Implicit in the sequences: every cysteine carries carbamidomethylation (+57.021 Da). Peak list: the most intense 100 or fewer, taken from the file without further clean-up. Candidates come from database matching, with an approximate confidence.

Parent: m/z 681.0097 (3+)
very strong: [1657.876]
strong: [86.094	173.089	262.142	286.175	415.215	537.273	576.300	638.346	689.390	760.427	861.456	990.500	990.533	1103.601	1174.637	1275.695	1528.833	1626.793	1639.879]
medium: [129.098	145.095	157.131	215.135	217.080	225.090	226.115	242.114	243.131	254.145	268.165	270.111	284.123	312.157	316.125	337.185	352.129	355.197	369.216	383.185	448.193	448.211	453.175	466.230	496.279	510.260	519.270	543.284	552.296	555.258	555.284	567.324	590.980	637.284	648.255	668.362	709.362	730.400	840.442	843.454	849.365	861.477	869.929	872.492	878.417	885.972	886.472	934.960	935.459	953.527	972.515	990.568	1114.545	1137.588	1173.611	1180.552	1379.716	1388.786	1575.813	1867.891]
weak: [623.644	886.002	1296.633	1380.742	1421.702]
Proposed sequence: TAIES[+79.9663]ALTALETALKGEDK (confidence 99%)
Modified residues: phosphorylation on S5; Backbone bonds with an ion: 15 of 18; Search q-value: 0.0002; Protein: Chaperone protein DnaK (dnaK, P0A6Z0); Position in protein: 563-581; Organism: Escherichia coli; Order not shown by the fragments: T1-A2, G16-E17, D18-K19
Matched peaks:
m/z 86.094: L/I immonium
m/z 145.095: a2
m/z 262.142: y2
m/z 268.165: b3-H2O
m/z 286.175: b3
m/z 352.129: int(S[+79.9663]AL)
m/z 415.215: b4
m/z 448.211: y4
m/z 453.175: int(S[+79.9663]ALT)
m/z 552.296: y10^2
m/z 555.284: b6-H3PO4
m/z 576.300: y5
m/z 638.346: y12^2
m/z 668.362: b7-H3PO4
m/z 689.390: y6
m/z 730.400: y14^2
m/z 760.427: y7
m/z 840.442: b9-H3PO4
m/z 843.454: y8-H2O
m/z 849.365: b8-H2O
m/z 861.477: y8
m/z 869.929: y16-NH3^2
m/z 878.417: y16^2
m/z 885.972: y17-H3PO4^2
m/z 886.472: y17-H3PO4^2 13C
m/z 934.960: y17^2
m/z 935.459: y17^2 13C
m/z 953.527: b10-H3PO4
m/z 972.515: y9-H2O
m/z 990.500: y9
m/z 1103.601: y10
m/z 1174.637: y11
m/z 1180.552: b11
m/z 1275.695: y12
m/z 1388.786: y13
m/z 1528.833: y15-H3PO4
m/z 1575.813: b15-H2O
m/z 1626.793: y15
m/z 1657.876: y16-H3PO4

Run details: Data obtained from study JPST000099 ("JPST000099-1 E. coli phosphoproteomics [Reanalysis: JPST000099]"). The material is from Escherichia coli. Sample conditions: extract: phosphopeptide enrichment. Protease used: trypsin. The instrument used was TripleTOF 5600.